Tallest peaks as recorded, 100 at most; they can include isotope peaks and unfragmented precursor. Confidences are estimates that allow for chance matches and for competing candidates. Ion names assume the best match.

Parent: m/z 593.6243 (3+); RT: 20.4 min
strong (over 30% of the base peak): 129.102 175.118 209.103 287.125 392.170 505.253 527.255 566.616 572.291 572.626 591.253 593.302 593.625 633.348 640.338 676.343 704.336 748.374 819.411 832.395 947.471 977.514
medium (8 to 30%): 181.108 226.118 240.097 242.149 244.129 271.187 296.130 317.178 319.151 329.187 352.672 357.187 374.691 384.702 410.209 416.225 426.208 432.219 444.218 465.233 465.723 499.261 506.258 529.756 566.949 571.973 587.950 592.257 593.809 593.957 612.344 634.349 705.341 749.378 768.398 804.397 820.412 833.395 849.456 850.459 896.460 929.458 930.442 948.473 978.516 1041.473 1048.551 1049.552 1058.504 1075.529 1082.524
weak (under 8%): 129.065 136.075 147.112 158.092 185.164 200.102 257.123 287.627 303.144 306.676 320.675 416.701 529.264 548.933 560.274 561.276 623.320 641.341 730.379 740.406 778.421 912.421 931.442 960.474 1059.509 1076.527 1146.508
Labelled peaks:
ion	m/z
y1 +R	175.118
y3 +GC[Carbamidomethyl]	392.170
y4 +L	505.253
y5 +K	633.348
y5 2+	317.178
y6 +D	748.374
y6 2+	374.691
y7 +A	819.411
y7 2+	410.209
y8 +Q	947.471
y9 +Q	1075.529
b3 +RAE	357.187
b4 +S	444.218
b5 +M[Oxidation]	591.253
b5 2+	296.130
b6 +L	704.336
b6 2+	352.672
b7 +Q	832.395
b7 2+	416.701
b10 +QAD	1146.508
y1-NH3	158.092
y8-H2O	929.458
y8-NH3	930.442
y8-H2O 2+	465.233
y8-NH3 2+	465.723
y9-NH3	1058.504
y9-H2O 2+	529.264
y9-NH3 2+	529.756
b4-H2O	426.208
b5-CH4SO	527.255
b5-H2O 2+	287.125
b6-CH4SO	640.338
b7-CH4SO	768.398
b8-CH4SO	896.460
b10-CH4SO	1082.524
a4	416.225
a6	676.343
a7	804.397
precursor-CH4SO 3+	572.291
precursor-NH3 3+	587.950
precursor 3+	593.625
internal-QA	200.102
internal-LQ	242.149
internal-DK	244.129
internal-QQ	257.123
b5-H2O 2+ isotope	287.627
y4 isotope	506.258
precursor-CH4SO 3+ isotope	572.626
b5 isotope	592.257
precursor 3+ isotope	593.957
y5 isotope	634.349
b6-CH4SO isotope	641.341
b6 isotope	705.341
y6 isotope	749.378
y7 isotope	820.412
b7 isotope	833.395
y8-NH3 isotope	931.442
y8 isotope	948.473
y9-NH3 isotope	1059.509
y9 isotope	1076.527
Peptide candidates:
* RAESM[Oxidation]LQQADKLGC[Carbamidomethyl]R, secure
Theoretical neutral mass: 1777.8563 Da | Precursor mass error: -3.0 ppm | Explained intensity: 69% | Protein match: Plastin-3 (PLS3, P13797) | Species: Homo sapiens | Neutral mass: 1777.851 Da | Residues whose order the peaks leave open: R1-E3, G13-C14

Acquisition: Sampled organism(s): Homo sapiens. The sample: clinical group: histologically normal; time: fetal; material: testis; extract: basic reversed-phase peptide fractionation; method: basic reversed-phase fractionation, LTQ Orbitrap Elite; fraction: 21. Digestion protease: trypsin. Fragmentation mode: HCD.